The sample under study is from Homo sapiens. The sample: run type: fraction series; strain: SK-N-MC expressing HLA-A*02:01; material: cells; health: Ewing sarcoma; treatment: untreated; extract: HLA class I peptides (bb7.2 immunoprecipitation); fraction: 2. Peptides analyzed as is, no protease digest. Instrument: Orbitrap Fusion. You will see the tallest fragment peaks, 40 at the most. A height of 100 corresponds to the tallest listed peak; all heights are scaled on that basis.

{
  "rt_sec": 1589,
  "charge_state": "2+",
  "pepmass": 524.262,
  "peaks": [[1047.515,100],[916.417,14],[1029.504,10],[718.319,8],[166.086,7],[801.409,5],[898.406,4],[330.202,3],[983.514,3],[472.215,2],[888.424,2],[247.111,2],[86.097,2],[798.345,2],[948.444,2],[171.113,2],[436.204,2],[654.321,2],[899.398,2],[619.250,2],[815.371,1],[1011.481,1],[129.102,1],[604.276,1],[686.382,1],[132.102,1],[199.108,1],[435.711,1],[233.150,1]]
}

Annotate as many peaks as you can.
132.102	y1
233.150	y2
330.202	y3
686.382	y6
801.409	y7
948.444	y8
247.111	b2
604.276	b5
718.319	b6
815.371	b7
916.417	b8
654.321	b6-CH4SO
798.345	b7-NH3
898.406	b8-H2O
899.398	b8-NH3
888.424	a8
1047.515	parent
472.215	internal DNKN
86.097	immonium L/I

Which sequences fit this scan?
VM[Oxidation]DNKNPTI (prob. 0.99)

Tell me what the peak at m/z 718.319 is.
Assignment for m/z 718.319: b6, i.e. the first 6 residues (VMDNKN), charge 1+.

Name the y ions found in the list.
y1, y2, y3, y6, y7 and y8.